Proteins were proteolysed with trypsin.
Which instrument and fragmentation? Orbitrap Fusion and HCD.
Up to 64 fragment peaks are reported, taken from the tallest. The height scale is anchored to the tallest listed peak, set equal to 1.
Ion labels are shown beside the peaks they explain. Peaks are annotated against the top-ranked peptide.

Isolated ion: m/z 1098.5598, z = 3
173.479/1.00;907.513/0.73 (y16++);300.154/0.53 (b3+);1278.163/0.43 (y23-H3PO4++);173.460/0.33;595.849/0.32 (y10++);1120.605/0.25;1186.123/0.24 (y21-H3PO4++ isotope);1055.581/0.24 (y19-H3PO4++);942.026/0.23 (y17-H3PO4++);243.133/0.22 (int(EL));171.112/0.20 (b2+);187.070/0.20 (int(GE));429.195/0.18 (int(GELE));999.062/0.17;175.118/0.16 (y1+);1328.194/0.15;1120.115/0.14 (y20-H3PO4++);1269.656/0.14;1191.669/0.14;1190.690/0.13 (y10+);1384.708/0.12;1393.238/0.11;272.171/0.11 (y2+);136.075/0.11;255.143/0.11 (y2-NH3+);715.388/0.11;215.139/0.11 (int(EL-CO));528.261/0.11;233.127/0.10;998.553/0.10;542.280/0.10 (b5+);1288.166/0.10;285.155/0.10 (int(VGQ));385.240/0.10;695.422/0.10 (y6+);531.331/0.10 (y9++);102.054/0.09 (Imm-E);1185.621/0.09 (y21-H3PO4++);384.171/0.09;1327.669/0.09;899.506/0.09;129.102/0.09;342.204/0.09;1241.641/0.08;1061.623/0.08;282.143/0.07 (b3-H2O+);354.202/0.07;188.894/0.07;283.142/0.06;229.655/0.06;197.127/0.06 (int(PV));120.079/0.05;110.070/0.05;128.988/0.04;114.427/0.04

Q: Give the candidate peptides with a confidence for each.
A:
  IGELEVGQMENIS[Phospho]PGQIIDEPIRPVNIPR | firm

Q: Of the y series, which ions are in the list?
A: y1, y2, y6, y9, y10 and y16.